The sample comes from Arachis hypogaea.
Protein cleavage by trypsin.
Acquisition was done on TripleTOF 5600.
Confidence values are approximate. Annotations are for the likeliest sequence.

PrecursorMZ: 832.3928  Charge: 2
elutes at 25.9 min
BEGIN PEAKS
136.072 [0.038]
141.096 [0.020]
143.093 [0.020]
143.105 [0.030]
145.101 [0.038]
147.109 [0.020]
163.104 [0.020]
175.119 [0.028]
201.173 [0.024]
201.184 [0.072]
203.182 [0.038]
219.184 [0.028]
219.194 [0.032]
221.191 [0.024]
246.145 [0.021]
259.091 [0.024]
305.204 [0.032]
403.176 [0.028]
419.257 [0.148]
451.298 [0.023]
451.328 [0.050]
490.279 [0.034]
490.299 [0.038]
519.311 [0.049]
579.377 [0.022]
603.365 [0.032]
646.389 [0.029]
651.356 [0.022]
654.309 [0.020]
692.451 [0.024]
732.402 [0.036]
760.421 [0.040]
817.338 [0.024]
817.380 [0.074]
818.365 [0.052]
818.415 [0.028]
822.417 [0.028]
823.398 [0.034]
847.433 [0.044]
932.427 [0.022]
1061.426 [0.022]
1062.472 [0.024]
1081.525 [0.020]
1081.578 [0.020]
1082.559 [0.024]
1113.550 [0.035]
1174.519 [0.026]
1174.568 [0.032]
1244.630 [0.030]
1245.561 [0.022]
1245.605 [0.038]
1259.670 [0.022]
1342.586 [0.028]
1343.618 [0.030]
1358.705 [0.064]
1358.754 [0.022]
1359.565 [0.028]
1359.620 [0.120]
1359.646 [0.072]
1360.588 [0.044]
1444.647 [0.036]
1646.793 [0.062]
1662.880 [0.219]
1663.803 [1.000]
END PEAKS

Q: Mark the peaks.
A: y1 +R 175.12 | y5 654.31 | y6 +Y 817.38 | y8 +EN[+0.9840] 1061.43 | y9 +L 1174.52 | y10 +A 1245.56 | b1 +[+304.2054]-N 419.26 | b2 +A 490.30 | b3 +L 603.37 | b5 +EN[+0.9840] 847.43 | b8 +YAY 1244.63 | y3-NH3 403.18 | prec-H2O²⁺ 823.40 | prec 1663.80

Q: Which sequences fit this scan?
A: [+304.2054]-NALEN[+0.9840]YAYNMR
Confidence: 95%
Close rivals: none in contention

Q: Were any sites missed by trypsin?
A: No.

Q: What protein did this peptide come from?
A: Heat shock cognate 70 kDa protein (Ahy_B03g068396, A0A445A9Y6), residues 554 to 564; it is shared, with other genes numbering 4.